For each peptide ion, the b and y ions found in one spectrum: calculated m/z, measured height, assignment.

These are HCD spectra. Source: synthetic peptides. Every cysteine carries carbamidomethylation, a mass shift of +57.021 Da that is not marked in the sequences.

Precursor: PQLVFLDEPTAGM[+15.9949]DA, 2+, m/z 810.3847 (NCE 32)
<peaks>
• (205.082, 13) y2
• (226.119, 79) b2
• (339.203, 100) b3
• (352.117, 24) y3
• (409.139, 20) y4
• (438.271, 62) b4
• (480.176, 15) y5
• (581.224, 5) y6
• (585.340, 29) b5
• (678.276, 77) y7
• (698.424, 17) b6
• (807.319, 4) y8
• (813.451, 20) b7
• (942.493, 25) b8
• (1035.430, 1) y10
• (1140.594, 4) b10
• (1211.631, 2) b11
• (1268.652, 3) b12
</peaks>

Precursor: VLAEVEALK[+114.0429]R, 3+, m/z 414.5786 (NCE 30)
<peaks>
• (175.119, 29) y1
• (213.160, 33) b2
• (265.674, 3) y3++
• (284.197, 12) b3
• (413.239, 21) b4
• (415.248, 10) y6++
• (417.257, 43) y2
• (512.308, 3) b5
• (515.288, 3) y8++
• (530.341, 54) y3
• (601.378, 96) y4
• (712.388, 12) b7
• (730.421, 100) y5
• (829.489, 62) y6
• (958.532, 13) y7
• (1029.569, 6) y8
</peaks>

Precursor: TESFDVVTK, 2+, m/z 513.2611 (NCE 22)
<peaks>
• (147.113, 3) y1
• (231.098, 100) b2
• (248.160, 7) y2
• (318.130, 8) b3
• (347.229, 5) y3
• (398.216, 2) y7++
• (446.297, 4) y4
• (462.737, 2) y8++
• (561.324, 6) y5
• (708.393, 9) y6
• (795.425, 86) y7
• (924.467, 3) y8
</peaks>